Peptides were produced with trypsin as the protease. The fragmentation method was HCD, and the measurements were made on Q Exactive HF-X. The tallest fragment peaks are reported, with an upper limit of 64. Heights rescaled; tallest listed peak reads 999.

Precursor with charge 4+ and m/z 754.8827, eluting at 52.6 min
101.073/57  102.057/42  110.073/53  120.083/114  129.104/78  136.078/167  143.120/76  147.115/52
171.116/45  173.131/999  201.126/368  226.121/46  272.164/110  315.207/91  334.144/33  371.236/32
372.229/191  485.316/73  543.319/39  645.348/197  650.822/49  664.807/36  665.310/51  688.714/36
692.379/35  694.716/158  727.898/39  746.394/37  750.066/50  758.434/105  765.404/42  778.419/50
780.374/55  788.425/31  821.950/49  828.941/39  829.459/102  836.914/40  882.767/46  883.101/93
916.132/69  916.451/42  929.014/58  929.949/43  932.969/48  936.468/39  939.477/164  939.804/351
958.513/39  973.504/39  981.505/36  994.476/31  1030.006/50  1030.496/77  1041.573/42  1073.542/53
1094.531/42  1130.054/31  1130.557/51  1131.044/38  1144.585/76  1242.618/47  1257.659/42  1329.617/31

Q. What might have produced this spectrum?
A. TVAVYSEADKDALHMQLADEAIC[Carbamidomethyl]IGPAK
Probability correct: 0.99
Lower-ranked matches: none found

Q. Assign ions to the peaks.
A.
101.073: Q immonium
102.057: E immonium
110.073: H immonium
129.104: y1-H2O
136.078: Y immonium
143.120: int. VA-CO
147.115: y1
171.116: int. VA
173.131: a2
201.126: b2
226.121: int. GPA
272.164: b3
315.207: y3
371.236: b4
372.229: y4
485.316: y5
645.348: y6
758.434: y7
882.767: y24+++
883.101: y24+++ M+1
939.477: y26+++
939.804: y26+++ M+1
958.513: y9
1030.006: b19++
1073.542: y10
1094.531: b20++
1130.054: b21++
1130.557: b21++ M+1
1144.585: y11
1257.659: y12

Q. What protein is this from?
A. Biotin carboxylase (accC, A0A7Z8D067, Carnobacterium divergens), residues 28 to 55 (shared; other genes: 2).

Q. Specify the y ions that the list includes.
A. y1, y3, y4, y5, y6, y7, y9, y10, y11, y12, y24 and y26.